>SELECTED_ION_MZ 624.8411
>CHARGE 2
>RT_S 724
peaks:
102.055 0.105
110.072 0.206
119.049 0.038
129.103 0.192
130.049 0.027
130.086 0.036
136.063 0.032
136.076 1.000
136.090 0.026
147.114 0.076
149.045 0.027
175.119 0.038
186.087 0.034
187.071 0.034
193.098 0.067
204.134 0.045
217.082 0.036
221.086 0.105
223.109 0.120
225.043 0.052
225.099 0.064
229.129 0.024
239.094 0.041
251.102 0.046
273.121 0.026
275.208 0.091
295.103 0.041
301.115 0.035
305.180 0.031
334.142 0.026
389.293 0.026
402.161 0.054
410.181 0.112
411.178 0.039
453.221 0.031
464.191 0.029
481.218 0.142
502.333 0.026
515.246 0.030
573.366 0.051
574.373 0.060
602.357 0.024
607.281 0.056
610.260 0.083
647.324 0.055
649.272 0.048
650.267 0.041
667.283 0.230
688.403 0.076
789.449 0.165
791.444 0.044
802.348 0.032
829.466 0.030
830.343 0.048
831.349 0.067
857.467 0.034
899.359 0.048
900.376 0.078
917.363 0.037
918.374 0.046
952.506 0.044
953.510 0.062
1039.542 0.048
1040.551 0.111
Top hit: RFTGNAPLSTGK
P(correct): 90%
Formula: C54H89N17O17 | Theoretical neutral mass: 1247.6622 Da | Mass error: +4.3 ppm | Share of listed intensity explained: 11% | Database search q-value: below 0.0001 | Protein's organism: Saccharomyces cerevisiae | Precursor neutral mass: 1247.668 Da | Stretches of unproven order: R1-A6, P7-L8
What each peak is:
y1-H2O	129.10
y1-NH3	130.09
y1	147.11
y2	204.13
y3	305.18
y6	602.36
b6	647.32
a8	829.47
b8	857.47

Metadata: The sample derives from Saccharomyces cerevisiae. The sample: material: mitochondria; genotype: wild type; method: Orbitrap Exploris 480, DDA positive mode. The protease used was trypsin. Fragmentation: HCD.